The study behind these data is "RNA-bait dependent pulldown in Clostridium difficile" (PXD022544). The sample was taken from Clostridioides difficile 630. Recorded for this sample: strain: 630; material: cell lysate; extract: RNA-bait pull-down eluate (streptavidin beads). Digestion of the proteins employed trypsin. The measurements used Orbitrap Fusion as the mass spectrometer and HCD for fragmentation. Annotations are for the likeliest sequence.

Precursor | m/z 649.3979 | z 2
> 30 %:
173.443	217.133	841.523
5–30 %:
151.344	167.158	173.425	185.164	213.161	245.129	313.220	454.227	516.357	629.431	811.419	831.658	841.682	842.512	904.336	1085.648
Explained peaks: 841.523 -> y7+, 185.164 -> a2+, 1085.648 -> y9+, 629.431 -> y5+, 213.161 -> b2+, 516.357 -> y4+
Assignment: VIPFPDLQLKK - 0.90
Modified residues: none; Elemental formula: C63H104N14O15; Mass error: +0.5 ppm; Protein's organism: Clostridioides difficile; Residues whose order the peaks leave open: V1-I2, P3-F4, P5-D6, Q8-K11